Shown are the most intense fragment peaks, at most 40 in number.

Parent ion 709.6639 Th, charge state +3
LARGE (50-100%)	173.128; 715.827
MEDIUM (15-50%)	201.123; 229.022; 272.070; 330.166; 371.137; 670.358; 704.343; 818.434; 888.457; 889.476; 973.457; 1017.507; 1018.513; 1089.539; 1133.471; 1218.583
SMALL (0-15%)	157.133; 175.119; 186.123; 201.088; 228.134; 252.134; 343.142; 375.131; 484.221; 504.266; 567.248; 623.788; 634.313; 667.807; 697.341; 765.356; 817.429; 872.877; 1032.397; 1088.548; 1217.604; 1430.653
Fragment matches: 175.119 [y1 +R], 670.358 [y5], 973.457 [y8 +GMD], 1133.471 [y9 +C[+57.0215]], 567.248 [y9++], 623.788 [y10++ +L], 1430.653 [y12 +PS], 715.827 [y12++], 765.356 [y13++ +V], 272.070 [b2 +[-17.0265]-QC[+57.0215]], 371.137 [b3 +V], 484.221 [b4 +I], 697.341 [b6 +NV], 343.142 [a3], 228.134 [int. IN]
Proposed peptides:
  [-17.0265]-QC[+57.0215]VINVPSLC[+57.0215]GMDHTEKR (confidence 99%)
PTMs: cyclisation to pyroglutamate on the N-terminus, carbamidomethylation on C2 and carbamidomethylation on C10; Precursor error: -0.4 ppm; Share of listed intensity explained: 43%; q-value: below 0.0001; From protein: Protein kinase C alpha type (PRKCA, P17252); Location: 142-159; Species: Homo sapiens; Precursor neutral mass: 2125.970 Da
Likely interfering peptide: SLEAEALAEDIEK/2 at m/z 709.36, with 201.123 [b2], 330.166 [b3], 504.266 [y4], 704.343 [y6], 817.429 [y7], 1017.507 [y9], 1088.548 [y10]

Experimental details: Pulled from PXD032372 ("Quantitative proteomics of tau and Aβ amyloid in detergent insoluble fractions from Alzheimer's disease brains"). Sample organism: Homo sapiens. The peptides result from digestion with trypsin. MS2 spectra: HCD, acquired on Orbitrap Eclipse.